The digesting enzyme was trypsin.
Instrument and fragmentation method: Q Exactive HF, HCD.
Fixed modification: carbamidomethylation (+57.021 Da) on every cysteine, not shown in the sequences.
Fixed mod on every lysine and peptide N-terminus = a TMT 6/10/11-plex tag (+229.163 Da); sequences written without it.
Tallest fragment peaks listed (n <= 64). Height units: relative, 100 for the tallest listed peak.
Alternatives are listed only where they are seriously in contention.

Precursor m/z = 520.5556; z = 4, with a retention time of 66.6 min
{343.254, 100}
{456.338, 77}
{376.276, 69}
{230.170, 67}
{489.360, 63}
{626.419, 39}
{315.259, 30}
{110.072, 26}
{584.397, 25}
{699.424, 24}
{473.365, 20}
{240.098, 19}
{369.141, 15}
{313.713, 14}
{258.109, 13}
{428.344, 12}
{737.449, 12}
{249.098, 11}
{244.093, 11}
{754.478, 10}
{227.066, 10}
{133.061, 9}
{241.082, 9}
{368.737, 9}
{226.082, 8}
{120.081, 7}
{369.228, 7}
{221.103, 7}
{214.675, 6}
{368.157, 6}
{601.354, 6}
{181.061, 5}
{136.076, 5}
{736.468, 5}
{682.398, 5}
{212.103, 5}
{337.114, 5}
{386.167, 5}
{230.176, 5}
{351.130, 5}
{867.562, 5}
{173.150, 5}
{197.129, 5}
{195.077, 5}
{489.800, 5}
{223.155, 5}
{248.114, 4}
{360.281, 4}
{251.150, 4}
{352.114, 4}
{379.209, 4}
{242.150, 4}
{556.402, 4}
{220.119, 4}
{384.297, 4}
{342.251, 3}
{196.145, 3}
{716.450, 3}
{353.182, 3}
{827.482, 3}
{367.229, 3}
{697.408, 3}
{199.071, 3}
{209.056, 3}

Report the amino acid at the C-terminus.
Lysine, i.e. K.

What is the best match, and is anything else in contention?
- LIQDQQEQIQHLK 0.99

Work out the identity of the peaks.
- immonium H, 110.072
- internal HL-CO, 223.155
- whole tag, 230.170
- internal QE-H2O, 240.098
- internal IQ, 242.150
- internal QD, 244.093
- internal HL, 251.150
- internal QE, 258.109
- y3^2, 313.713
- a1, 315.259
- b1, 343.254
- internal QQE-H2O, 368.157
- y4-NH3^2, 369.228
- y1, 376.276
- internal IQH, 379.209
- internal QQE, 386.167
- a2, 428.344
- b2, 456.338
- y2, 489.360
- y6-NH3^2, 489.800
- a3, 556.402
- b3, 584.397
- y3, 626.419
- b4-NH3, 682.398
- b4, 699.424
- y4-H2O, 736.468
- y4-NH3, 737.449
- y4, 754.478
- b5, 827.482
- y5, 867.562